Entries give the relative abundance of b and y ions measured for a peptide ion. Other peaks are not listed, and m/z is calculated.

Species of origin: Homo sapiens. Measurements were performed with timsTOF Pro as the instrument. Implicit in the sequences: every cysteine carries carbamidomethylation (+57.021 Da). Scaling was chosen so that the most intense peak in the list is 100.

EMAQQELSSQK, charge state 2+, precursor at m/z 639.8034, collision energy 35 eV
460.186	82	b4
588.245	89	b5
691.362	55	y6
819.421	42	y7
1018.516	100	y9

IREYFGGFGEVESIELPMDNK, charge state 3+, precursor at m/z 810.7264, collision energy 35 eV
355.187	52	b5²⁺
376.183	100	y3
507.223	52	y4
514.253	58	b9²⁺
562.298	45	b4
578.775	74	b10²⁺
588.284	78	y10²⁺
604.276	72	y5
628.309	70	b11²⁺
692.830	17	b12²⁺
702.340	42	y12²⁺
709.367	29	b5
717.360	56	y6
736.346	82	b13²⁺
766.388	40	b6
823.410	53	b7
846.403	55	y7
857.410	67	b15²⁺
861.406	42	y16²⁺
913.952	75	b16²⁺
959.487	47	y8
962.478	56	b17²⁺
970.478	33	b8
1027.500	45	b9
1046.519	41	y9
1156.542	40	b10
1175.561	16	y10
1471.685	28	b13

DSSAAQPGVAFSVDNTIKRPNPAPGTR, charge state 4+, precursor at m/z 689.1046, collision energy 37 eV
430.241	55	y4
432.173	52	b5
547.315	83	y10²⁺
560.231	69	b6
598.331	48	y6
768.916	100	y14²⁺
818.450	54	y15²⁺
861.966	92	y16²⁺
971.019	76	y18²⁺
1049.064	42	y20²⁺
1097.590	67	y21²⁺

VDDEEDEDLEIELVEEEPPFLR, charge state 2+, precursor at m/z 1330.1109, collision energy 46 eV
459.172	37	b4
532.324	67	y4
629.377	100	y5
758.420	60	y6
887.462	62	y7
1016.505	7	y8
1060.395	31	b9
1115.573	56	y9
1228.657	48	y10
1302.522	40	b11
1357.700	7	y11
1470.784	60	y12

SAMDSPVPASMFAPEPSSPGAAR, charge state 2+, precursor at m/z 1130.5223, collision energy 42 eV
471.267	93	y5
492.176	35	b5
688.297	77	b7
742.384	60	y8
856.387	99	b9
871.427	46	y9
968.480	100	y10
1039.517	66	y11
1292.565	80	b13
1317.626	40	y13
1572.748	55	y16
1702.745	40	b17

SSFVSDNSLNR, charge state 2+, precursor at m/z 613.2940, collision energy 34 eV
489.278	50	y4
603.321	27	y5
623.267	27	b6
805.380	100	y7
904.448	90	y8
1051.469	39	b10
1051.517	56	y9

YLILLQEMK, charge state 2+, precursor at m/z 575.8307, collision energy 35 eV
277.155	70	b2
407.196	77	y3
535.254	100	y4
648.339	93	y5
761.423	58	y6
874.507	62	y7
987.591	42	y8

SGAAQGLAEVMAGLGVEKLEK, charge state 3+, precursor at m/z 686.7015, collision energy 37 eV
216.098	62	b3
276.155	26	y2
389.239	42	y3
415.194	42	b5
472.215	100	b6
486.790	62	y9²⁺
517.334	61	y4
522.308	44	y10²⁺
585.299	25	b7
587.829	62	y11²⁺
637.363	39	y12²⁺
646.377	70	y5
656.336	19	b8
701.884	59	y13²⁺
737.403	20	y14²⁺
745.445	44	y6
785.379	41	b9
793.945	37	y15²⁺
802.467	56	y7
822.455	88	y16²⁺
884.447	25	b10
886.485	71	y17²⁺
915.551	42	y8
922.003	82	y18²⁺
972.572	46	y9
1043.609	25	y10
1143.546	31	b13
1174.650	30	y11
1273.718	27	y12

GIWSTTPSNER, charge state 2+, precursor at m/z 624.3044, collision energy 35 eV
418.204	45	y3
444.224	87	b4
602.289	100	y5
703.337	45	y6
804.385	55	y7
891.417	57	y8
1077.496	36	y9

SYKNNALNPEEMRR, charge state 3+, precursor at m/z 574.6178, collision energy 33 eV
462.261	54	y3
466.224	89	y7²⁺
558.285	86	y9²⁺
566.275	70	b10²⁺
591.303	59	y4
607.283	19	b5
615.306	94	y10²⁺
672.328	93	y11²⁺
678.321	25	b6
736.375	100	y12²⁺
791.405	44	b7
817.398	42	y6
931.441	54	y7

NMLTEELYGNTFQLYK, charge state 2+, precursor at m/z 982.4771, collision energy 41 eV
246.091	37	b2
310.176	31	y2
359.175	85	b3
423.260	31	y3
460.222	62	b4
551.319	47	y4
698.387	29	y5
718.308	52	b6
799.435	15	y6
831.392	39	b7
913.478	27	y7
970.499	100	y8
994.455	16	b8
1051.476	56	b9
1133.563	6	y9
1246.647	20	y10
1504.732	22	y12
1605.780	47	y13
1654.778	35	b14